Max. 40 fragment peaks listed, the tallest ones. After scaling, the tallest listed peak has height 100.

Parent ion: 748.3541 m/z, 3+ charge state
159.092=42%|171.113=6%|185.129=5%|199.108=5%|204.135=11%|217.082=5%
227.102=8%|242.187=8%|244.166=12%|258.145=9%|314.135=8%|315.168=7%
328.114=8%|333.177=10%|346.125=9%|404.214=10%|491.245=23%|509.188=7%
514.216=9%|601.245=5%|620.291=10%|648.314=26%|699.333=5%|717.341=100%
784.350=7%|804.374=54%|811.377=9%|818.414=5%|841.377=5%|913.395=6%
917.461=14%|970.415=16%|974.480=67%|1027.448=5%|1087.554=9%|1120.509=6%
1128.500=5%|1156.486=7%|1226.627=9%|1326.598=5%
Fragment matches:
y7: 717.341
y10: 974.480
y8: 804.374
imm. W: 159.092
y5: 491.245
b8: 970.415
y9: 917.461
y2: 204.135
y6: 620.291
y4: 404.214
y3: 333.177
PESAE internal: 514.216
y11: 1087.554
b3: 346.125
GLS internal: 258.145
PE internal: 227.102
b3-H2O: 328.114
SPE internal: 314.135
b9: 1156.486
b4: 509.188
b6: 784.350
y3-H2O: 315.168
b7: 913.395
LG internal: 171.113
PE-CO internal: 199.108
y7-H2O: 699.333
a9: 1128.500
TD internal: 217.082
b11: 1326.598
Possible sequences:
1. (ac)-STDYKFEGWLGLSPESAEGK: 99%
Calculated mass: 2242.0430 Da
Error: -1.1 ppm
Intensity explained: 84%
Precursor neutral mass: 2242.040 Da
Order not fixed by the main ion series: S1-D3, K5-F6, G19-K20

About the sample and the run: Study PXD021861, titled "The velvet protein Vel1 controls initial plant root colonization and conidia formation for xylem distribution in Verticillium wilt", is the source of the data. Species of origin: Verticillium dahliae JR2. Conditions of this sample: strain: JR2; material: mycelium; medium: potato dextrose medium; time: 72 h growth; extract: GFP-Trap affinity pull-down. Digest: trypsin. Spectra were acquired on Q Exactive HF. The software merged each recognised isotope cluster into one peak at charge 1.